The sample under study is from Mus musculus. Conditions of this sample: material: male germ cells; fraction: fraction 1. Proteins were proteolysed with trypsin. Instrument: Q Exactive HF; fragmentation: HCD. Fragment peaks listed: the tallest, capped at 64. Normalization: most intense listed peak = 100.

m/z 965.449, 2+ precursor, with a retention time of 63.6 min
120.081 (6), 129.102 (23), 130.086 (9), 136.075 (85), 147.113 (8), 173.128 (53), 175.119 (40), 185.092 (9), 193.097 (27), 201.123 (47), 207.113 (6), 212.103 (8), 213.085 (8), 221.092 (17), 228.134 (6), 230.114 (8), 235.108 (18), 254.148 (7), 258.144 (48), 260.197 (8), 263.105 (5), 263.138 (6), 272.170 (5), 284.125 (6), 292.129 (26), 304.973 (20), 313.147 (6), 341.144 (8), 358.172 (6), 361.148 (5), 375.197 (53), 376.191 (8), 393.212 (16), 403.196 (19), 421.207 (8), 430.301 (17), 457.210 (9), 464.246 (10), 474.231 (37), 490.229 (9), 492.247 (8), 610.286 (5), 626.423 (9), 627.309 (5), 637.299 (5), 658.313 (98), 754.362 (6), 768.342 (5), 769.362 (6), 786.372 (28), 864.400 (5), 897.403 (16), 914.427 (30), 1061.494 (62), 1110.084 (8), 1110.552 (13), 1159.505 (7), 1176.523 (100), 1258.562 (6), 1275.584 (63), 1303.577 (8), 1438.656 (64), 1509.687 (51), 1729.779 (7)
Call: SLGYAYVN(+0.98)FQQPADAER
Estimated confidence: 99%
Modified residues: deamidation on N8
Explained intensity: 81%
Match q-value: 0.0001
Observed mass: 1928.883 Da
Explained peaks:
  120.081 immonium F
  136.075 immonium Y
  173.128 a2
  175.119 y1
  193.097 internal-GY-28
  201.123 b2
  207.113 internal-YA-28
  221.092 internal-GY
  235.108 internal-YA
  258.144 b3
  263.138 internal-YV
  284.125 internal-PAD
  292.129 internal-GYA
  358.172 y3-17
  375.197 y3
  393.212 a4
  403.196 b4-18
  421.207 b4
  464.246 a5
  474.231 b5-18
  490.229 y4
  492.247 b5
  637.299 b6-18
  658.313 y6
  786.372 y7
  897.403 y8-17
  914.427 y8
  1061.494 y9
  1159.505 y10-17
  1176.523 y10
  1258.562 y11-17
  1275.584 y11
  1438.656 y12
  1509.687 y13
  1729.779 y15